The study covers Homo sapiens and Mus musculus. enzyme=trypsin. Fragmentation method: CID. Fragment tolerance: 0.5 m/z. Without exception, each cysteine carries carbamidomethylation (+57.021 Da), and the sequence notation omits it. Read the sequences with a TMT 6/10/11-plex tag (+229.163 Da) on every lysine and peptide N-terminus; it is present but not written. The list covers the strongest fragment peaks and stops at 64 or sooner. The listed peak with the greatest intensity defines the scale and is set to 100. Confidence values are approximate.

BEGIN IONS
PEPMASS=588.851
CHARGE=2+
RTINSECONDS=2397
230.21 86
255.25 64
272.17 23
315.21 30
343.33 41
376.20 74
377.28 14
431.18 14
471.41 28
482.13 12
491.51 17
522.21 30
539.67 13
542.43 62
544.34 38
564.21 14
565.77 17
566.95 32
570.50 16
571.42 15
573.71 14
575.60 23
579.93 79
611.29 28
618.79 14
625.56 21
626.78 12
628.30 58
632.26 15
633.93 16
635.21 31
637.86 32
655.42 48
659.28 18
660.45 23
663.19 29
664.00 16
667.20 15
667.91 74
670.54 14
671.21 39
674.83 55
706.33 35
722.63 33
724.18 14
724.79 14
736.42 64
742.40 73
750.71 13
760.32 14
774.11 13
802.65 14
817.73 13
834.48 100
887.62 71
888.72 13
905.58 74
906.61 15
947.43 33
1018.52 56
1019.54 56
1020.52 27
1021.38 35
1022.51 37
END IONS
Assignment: LQALSYPR - near certain
Molecular formula: C51[13C]4H90N13[15N]O14
Calculated mass: 1175.6865 Da
Bond coverage: 6 of 7
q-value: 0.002
Neutral mass: 1175.687 Da
Order not shown by the fragments: P7-R8
Fragment ions: 272.17 y2, 522.21 y4, 635.21 y5, 706.33 y6, 834.48 y7, 343.33 b1, 471.41 b2, 542.43 b3, 655.42 b4, 742.40 b5, 905.58 b6, 315.21 a1, 579.93 precursor-H2O^2, 906.61 b6 M+1